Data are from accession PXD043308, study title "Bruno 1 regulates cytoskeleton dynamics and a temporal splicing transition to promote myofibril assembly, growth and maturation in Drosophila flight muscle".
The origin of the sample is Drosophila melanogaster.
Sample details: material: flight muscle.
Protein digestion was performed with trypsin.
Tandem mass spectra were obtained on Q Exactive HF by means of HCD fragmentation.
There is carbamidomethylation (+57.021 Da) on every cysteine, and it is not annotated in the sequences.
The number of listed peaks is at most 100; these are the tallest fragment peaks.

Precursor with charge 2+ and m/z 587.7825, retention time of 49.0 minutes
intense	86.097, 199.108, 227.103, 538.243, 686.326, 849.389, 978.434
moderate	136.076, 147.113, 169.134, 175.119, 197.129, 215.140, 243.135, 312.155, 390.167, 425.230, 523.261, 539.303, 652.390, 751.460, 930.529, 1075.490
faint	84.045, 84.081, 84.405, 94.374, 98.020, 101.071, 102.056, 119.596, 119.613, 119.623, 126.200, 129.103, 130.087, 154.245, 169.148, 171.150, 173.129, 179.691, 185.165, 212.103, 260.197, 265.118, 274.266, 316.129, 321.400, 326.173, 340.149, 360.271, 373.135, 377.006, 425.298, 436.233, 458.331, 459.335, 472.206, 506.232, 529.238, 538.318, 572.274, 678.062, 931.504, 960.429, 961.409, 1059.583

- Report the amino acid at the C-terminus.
  Arginine, symbol R.

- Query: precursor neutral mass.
  (m/z − 1.00728) × 2 = 1173.550 Da.

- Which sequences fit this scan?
  1. VPEYYSFNR (confident, 99%)

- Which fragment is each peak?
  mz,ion
849.389,y6
227.103,internal-PE
978.434,y7
686.326,y5
199.108,internal-PE-CO
538.243,y8²⁺
523.261,y4
169.134,a2
1075.490,y8
390.167,internal-PEY
197.129,b2
136.076,Imm-Y
175.119,y1
102.056,Imm-E
436.233,y3
326.173,b3
84.045,Imm-E-H2O
960.429,y7-H2O
961.409,y7-NH3
506.232,y4-NH3
529.238,y8-H2O²⁺

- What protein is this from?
  NADH:ubiquinone oxidoreductase subunit V3 (NdufV3, Q9VZ01), residues 79 to 87.

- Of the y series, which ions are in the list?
  y1, y3, y4, y5, y6, y7 and y8.

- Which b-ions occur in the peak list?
  b2 and b3.

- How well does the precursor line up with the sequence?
  The m/z calculates to 587.7800, so the error is +4.2 ppm.